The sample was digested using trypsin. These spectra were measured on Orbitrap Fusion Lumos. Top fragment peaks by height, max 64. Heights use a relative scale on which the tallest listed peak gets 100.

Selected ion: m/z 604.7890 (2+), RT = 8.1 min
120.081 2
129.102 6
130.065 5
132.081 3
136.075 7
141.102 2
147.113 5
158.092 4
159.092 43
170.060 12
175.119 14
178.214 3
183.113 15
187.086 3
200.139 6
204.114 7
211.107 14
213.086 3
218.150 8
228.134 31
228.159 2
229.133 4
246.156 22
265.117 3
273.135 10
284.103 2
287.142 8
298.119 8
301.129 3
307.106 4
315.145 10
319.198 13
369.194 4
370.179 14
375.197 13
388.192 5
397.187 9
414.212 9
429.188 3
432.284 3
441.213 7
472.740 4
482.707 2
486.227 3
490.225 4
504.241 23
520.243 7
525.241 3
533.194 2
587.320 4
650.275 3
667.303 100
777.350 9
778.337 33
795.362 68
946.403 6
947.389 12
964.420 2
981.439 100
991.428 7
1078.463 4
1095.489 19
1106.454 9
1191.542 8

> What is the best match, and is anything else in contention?
LNWQYEEAR (near certain)

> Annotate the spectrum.
136.075 → Imm-Y
158.092 → y1-NH3+
159.092 → Imm-W
175.119 → y1+
200.139 → a2+
211.107 → b2-NH3+
228.134 → b2+
246.156 → y2+
273.135 → NW-CO internal
301.129 → NW internal
315.145 → WQ internal
375.197 → y3+
397.187 → b3-NH3+
414.212 → b3+
429.188 → NWQ internal
482.707 → y7-NH3++
486.227 → y4-H2O+
504.241 → y4+
525.241 → b4-NH3+
650.275 → y5-NH3+
667.303 → y5+
777.350 → y6-H2O+
778.337 → y6-NH3+
795.362 → y6+
964.420 → y7-NH3+
981.439 → y7+
1078.463 → y8-NH3+
1095.489 → y8+

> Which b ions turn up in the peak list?
b2 and b3.

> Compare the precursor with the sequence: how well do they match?
The calculated m/z equals 604.7884; accordingly, the error equals +1.0 ppm.

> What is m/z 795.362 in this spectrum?
The ion observed at m/z 795.362 is y6+. It represents the last 6 residues (QYEEAR), charge 1+.

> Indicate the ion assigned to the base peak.
Assignment for m/z 667.303: y5+, i.e. the last 5 residues (YEEAR), charge 1+.